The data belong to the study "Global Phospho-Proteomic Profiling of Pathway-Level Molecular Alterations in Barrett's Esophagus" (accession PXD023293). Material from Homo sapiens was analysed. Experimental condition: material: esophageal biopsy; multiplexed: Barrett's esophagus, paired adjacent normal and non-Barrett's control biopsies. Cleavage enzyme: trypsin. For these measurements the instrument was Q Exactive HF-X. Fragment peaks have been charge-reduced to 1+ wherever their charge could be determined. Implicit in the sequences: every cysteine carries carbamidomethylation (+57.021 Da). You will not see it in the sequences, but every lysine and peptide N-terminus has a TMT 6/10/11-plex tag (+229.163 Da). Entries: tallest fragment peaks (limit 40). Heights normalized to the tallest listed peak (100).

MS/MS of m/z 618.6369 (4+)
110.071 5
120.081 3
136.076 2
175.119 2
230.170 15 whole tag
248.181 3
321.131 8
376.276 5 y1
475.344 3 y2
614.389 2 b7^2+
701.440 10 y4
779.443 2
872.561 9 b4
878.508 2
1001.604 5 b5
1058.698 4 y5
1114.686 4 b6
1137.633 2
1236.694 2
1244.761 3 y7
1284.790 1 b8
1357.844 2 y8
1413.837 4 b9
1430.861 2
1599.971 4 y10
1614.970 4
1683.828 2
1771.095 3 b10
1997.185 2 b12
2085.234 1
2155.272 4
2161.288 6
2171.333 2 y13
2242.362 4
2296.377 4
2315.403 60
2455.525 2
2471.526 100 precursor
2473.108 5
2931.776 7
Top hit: AVKDELLGEKPEVK
Conf.: 99%
Close rivals: nothing close
PTMs: only the fixed ones | Monoisotopic mass: 2470.5182 Da | Precursor error: +0.1 ppm | Share of listed intensity explained: 57% | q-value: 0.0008 | Protein: Nuclear factor 1 C-type (NFIC, P08651) | Neutral mass: 2470.518 Da